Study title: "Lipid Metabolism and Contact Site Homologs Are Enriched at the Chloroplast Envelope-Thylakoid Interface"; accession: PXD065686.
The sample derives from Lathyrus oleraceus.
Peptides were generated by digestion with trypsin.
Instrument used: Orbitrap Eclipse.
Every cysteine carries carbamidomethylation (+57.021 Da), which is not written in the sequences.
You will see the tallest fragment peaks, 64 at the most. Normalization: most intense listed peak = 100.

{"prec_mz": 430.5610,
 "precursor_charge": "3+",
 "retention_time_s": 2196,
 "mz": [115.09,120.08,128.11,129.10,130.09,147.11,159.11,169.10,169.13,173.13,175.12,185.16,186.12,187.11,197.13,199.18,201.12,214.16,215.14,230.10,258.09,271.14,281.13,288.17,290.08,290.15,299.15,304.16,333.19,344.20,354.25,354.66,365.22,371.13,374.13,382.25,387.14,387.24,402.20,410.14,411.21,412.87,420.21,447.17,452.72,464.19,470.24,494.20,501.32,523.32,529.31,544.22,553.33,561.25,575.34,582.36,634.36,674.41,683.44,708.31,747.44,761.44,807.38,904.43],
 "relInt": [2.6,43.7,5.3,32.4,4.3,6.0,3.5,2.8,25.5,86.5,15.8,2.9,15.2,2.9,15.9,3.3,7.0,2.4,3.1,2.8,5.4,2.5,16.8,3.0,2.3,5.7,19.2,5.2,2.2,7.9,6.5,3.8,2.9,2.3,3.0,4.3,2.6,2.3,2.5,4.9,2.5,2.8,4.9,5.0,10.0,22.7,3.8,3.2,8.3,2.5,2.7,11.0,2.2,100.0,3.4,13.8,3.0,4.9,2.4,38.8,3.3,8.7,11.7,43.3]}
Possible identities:
1. SIGKPVFPCER (0.99)
Elemental formula: C57H92N16O16S | Mass error: +1.1 ppm | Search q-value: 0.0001 | From protein: Sulfhydryl oxidase (KIW84_044609, A0A9D4XI92) | Residues the ladder does not order: S1-I2, G3-K4
Fragment matches: imm(F) = 120.08; PV-CO internal = 169.13; a2 = 173.13; y1 = 175.12; GK internal = 186.12; PV internal = 197.13; b2 = 201.12; PC-CO internal = 230.10; PC internal = 258.09; y4++ = 281.13; CE internal = 290.08; y2 = 304.16; PVF internal = 344.20; y5++ = 354.66; b7++ = 365.22; GKPV internal = 382.25; PCE internal = 387.14; y3-NH3 = 447.17; y7++ = 452.72; y3 = 464.19; y4-NH3 = 544.22; y4 = 561.25; b6 = 582.36; y5 = 708.31; y6 = 807.38; y7 = 904.43